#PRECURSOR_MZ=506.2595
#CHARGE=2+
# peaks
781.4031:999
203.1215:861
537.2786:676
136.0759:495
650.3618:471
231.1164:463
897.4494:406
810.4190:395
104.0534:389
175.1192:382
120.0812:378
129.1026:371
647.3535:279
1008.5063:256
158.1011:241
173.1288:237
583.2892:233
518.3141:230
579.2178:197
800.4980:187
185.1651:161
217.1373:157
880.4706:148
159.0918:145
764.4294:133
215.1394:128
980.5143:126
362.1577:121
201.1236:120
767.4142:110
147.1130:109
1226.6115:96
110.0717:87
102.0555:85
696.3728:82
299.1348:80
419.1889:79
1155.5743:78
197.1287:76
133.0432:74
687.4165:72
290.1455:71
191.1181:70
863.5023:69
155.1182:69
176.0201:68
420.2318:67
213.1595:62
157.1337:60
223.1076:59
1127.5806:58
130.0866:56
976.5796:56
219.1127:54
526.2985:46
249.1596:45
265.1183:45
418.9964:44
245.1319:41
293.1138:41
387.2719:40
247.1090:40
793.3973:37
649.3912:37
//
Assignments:
| m/z | ion |
|---|---|
| 104.05 | imm(M) |
| 120.08 | imm(F) |
| 175.12 | y1 |
| 191.12 | int(FA-CO) |
| 203.12 | a2 |
| 217.14 | int(MI-CO) |
| 219.11 | int(FA) |
| 231.12 | b2 |
| 245.13 | int(MI) |
| 362.16 | b3 |
| 537.28 | y5 |
| 650.36 | y6 |
| 781.40 | y7 |
| 880.47 | y8 |
Assignment: MVMIGSFAR (almost certain, 99%)
Mods: none
Precursor error: +0.3 ppm
Share of listed intensity explained: 45%
Observed mass: 1010.504 Da
Order taken from the database: G5-A8

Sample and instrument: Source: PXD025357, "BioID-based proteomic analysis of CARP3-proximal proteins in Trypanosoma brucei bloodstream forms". This sample is of Trypanosoma brucei origin. Sample conditions: material: cells; time: bloodstream form. The proteins had been digested by trypsin. MS/MS acquired on Q Exactive. Where isotope peaks gave a fragment's charge, it was converted to its singly charged m/z.